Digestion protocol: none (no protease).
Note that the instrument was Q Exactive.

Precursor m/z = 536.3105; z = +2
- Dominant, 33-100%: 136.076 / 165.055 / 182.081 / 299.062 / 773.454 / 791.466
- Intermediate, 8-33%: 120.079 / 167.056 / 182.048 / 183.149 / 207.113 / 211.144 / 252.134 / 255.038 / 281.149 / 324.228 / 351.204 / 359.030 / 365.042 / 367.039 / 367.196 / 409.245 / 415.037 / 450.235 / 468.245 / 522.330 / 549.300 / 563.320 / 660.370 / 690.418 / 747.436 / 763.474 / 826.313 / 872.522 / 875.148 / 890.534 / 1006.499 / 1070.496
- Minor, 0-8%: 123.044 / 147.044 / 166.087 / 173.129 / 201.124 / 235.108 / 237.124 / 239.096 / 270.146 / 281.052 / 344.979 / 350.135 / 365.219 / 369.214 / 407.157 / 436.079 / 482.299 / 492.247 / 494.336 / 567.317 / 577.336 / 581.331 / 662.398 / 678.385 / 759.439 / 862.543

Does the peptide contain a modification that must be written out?
None.

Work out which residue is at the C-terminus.
The residue is tyrosine (Y).

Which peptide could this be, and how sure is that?
LPLPTPATVY, probability 0.99

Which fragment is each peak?
136.08 imm(Y), 173.13 internal TV-CO, 182.08 y1, 183.15 a2, 201.12 internal TV, 211.14 b2, 252.13 internal TPA-H2O, 270.15 internal TPA, 281.15 y2, 324.23 b3, 367.20 internal PTPA, 369.21 internal PATV, 409.25 internal PLPT, 468.25 internal PTPAT, 494.34 a5, 522.33 b5, 567.32 internal PTPATV, 577.34 internal PLPTPA, 690.42 b7, 763.47 a8, 773.45 b8-H2O, 791.47 b8, 862.54 a9, 872.52 b9-H2O, 890.53 b9

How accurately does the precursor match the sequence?
Using the theoretical m/z of 536.3079, one obtains an error of +4.9 ppm.

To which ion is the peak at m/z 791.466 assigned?
The peak at m/z 791.466 comes from b8, that is, the first 8 residues (LPLPTPAT), charge 1+.